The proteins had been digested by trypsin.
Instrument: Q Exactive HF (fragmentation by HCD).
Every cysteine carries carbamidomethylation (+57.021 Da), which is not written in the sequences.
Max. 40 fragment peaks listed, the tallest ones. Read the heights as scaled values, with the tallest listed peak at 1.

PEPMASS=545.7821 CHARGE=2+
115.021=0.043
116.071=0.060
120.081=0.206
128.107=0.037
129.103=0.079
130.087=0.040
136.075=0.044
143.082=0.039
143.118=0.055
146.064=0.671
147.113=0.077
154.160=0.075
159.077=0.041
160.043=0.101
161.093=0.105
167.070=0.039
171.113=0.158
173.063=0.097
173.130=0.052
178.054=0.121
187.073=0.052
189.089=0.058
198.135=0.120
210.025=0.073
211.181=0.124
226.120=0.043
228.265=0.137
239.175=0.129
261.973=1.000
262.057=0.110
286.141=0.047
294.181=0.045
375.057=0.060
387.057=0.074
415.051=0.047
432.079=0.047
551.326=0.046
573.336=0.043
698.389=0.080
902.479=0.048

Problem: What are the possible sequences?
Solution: TSGFFSGIFK (prob. 99%)

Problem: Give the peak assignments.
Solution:
y1: 147.113
y2: 294.181
y6: 698.389
y8: 902.479
b2: 189.089
y1-H2O: 129.103
y1-NH3: 130.087
a2: 161.093
imm(F): 120.081

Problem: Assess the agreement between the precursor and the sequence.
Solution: Computed m/z 545.7820, giving +0.1 ppm error.

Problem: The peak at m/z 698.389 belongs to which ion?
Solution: That peak, m/z 698.389, is y6: the last 6 residues (FSGIFK), charge 1+.

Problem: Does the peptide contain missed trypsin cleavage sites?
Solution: It has none.